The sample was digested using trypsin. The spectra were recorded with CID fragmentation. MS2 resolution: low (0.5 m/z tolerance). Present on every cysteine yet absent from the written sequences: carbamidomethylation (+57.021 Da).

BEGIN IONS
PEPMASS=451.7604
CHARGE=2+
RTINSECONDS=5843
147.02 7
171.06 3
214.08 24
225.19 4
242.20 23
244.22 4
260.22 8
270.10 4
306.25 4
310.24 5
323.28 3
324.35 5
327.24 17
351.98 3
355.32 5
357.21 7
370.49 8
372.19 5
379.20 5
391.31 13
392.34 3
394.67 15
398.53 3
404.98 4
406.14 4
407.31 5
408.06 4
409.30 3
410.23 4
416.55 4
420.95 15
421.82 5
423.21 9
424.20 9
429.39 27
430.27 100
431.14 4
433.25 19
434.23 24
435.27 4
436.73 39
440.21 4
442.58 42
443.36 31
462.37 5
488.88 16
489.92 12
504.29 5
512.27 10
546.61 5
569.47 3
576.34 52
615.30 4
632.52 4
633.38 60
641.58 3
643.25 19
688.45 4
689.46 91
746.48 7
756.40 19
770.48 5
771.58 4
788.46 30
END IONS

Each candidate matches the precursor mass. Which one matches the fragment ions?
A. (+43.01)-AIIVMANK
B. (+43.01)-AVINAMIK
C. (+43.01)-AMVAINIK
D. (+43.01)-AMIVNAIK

B.

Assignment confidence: 0.85
Annotated peaks: y(6) 689.46, y(5) 576.34, p-H2O(2+) 442.58, y(7) 788.46, b(2) 214.08, y(2)-H2O 242.20, b(6) 643.25, b(7) 756.40, b(3) 327.24, y(7)(2+) 394.67, y(3) 391.31, b(5) 512.27, b(4)-H2O 423.21, y(2) 260.22, y(1) 147.02, y(7)-H2O 770.48, a(6) 615.30, y(3) isotope 392.34